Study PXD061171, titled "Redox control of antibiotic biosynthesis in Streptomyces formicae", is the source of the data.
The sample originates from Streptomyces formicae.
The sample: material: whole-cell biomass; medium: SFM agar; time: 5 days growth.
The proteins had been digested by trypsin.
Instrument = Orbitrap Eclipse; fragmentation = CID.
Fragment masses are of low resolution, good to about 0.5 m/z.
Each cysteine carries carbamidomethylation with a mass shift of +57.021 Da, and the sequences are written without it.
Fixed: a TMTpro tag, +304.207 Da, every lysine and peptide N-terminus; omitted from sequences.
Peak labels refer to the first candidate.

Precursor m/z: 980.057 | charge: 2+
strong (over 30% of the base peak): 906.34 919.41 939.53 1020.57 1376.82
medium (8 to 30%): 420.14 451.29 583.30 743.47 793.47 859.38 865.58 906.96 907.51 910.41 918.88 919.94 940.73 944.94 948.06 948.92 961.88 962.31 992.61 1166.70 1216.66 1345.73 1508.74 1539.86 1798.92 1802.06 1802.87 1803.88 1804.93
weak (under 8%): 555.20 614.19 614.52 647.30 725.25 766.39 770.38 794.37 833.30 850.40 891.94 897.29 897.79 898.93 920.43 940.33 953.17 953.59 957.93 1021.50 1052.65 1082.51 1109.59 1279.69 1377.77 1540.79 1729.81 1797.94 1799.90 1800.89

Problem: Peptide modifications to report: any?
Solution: Modifications to report: none.

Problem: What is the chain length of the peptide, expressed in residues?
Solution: 12 amino acid residues.

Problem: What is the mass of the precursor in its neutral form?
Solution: 1958.099 Da, obtained as 2 × (m/z − 1.00728).

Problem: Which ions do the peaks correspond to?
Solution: 420.14 is b1; 451.29 is y1; 583.30 is b2; 614.52 is y2; 743.47 is y3; 770.38 is y11^2; 793.47 is b4; 794.37 is b4 isotope; 850.40 is b5; 907.51 is b6; 939.53 is y5; 940.33 is y5 isotope; 992.61 is a7; 1020.57 is b7; 1021.50 is b7 isotope; 1052.65 is y6; 1109.59 is y7; 1166.70 is y8; 1216.66 is b9; 1279.69 is y9; 1345.73 is b10; 1376.82 is y10; 1377.77 is y10 isotope; 1508.74 is b11; 1539.86 is y11; 1540.79 is y11 isotope

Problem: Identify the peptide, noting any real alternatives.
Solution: DYPLGGIPVEYK (almost certain)

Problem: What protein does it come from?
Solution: NADH-quinone oxidoreductase subunit C (nuoC, A0ABY3WJ96), residues 224 to 235.

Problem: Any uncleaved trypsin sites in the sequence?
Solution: No missed sites.